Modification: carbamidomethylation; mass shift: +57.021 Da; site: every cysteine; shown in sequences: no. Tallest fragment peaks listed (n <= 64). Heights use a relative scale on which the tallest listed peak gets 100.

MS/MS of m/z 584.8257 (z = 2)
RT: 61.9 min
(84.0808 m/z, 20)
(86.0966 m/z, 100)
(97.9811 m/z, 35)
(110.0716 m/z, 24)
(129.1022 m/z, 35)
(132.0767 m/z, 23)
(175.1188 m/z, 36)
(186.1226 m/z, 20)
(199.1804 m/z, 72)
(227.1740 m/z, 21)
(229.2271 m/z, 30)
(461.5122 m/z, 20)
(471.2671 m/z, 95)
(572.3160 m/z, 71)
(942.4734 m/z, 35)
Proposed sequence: LLNQQTPAQR, 0.90
Modified residues: none; Elemental formula: C49H85N17O16; Monoisotopic mass: 1167.6360 Da; Precursor error: +0.7 ppm; Share of listed intensity explained: 67%; Cleavages seen: 4 of 9; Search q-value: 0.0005; From protein: Transcription factor dcp-66 (dcp-66, G5ED89); Protein positions: 364-373; Protein's organism: Caenorhabditis elegans
Fragment annotation:
86.0966 imm. L/I
471.2671 y4
199.1804 a2
572.3160 y5
175.1188 y1
942.4734 y8
227.1740 b2

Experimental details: The sample under study is from Caenorhabditis elegans. Sample details: material: whole animals, neuronal proteins labelled by TurboID; genotype: pan-neuronal pkc-1(A160E) gain of function; pan-neuronal TurboID; time: young adult; extract: streptavidin-enriched proteins, total peptides. Digestion of the proteins employed trypsin. Spectra were acquired by HCD fragmentation; the instrument was Q Exactive HF.